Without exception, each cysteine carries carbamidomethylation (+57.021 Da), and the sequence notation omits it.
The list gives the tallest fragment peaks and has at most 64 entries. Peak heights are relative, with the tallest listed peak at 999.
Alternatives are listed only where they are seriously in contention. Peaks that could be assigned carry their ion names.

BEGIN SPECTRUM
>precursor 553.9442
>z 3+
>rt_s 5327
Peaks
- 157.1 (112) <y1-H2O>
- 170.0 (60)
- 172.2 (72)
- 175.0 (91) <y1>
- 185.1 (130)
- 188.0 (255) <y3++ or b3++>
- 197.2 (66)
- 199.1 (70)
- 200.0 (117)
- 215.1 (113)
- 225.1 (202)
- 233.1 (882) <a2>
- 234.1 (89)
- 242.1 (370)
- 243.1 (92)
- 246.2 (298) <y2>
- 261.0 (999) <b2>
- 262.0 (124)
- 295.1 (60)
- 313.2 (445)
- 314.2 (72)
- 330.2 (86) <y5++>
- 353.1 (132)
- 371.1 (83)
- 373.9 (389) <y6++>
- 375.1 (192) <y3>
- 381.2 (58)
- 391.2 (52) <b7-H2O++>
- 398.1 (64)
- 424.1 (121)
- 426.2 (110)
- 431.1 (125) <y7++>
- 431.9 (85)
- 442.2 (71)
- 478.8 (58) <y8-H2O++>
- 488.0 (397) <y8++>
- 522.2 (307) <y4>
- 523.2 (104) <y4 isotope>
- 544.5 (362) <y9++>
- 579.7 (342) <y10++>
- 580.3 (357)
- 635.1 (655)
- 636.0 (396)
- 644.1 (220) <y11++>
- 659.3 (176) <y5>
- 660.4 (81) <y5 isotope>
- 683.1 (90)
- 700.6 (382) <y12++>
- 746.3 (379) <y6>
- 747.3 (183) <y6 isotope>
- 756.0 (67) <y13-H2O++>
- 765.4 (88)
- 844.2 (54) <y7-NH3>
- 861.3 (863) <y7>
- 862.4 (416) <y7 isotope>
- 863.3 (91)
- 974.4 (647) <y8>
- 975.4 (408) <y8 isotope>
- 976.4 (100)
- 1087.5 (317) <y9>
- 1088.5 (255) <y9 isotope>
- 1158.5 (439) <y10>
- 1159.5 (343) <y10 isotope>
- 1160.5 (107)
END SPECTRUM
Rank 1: MELQALIDSHFEAR
Posterior probability: 0.99
Formula: C72H114N20O23S; Calculated monoisotopic mass: 1658.8086 Da; Precursor error: +1.3 ppm; Bonds covered: 12 of 13; Organism: Homo sapiens

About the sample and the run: The sample is from Homo sapiens. The sample: material: skeletal muscle biopsy; clinical group: healthy (no neuromuscular disorder); extract: whole tissue protein lysate, tryptic digest. The proteins underwent trypsin digestion. How were the spectra acquired? On Orbitrap Fusion Lumos, using HCD. The fragment scans are low resolution (about ±0.5 m/z).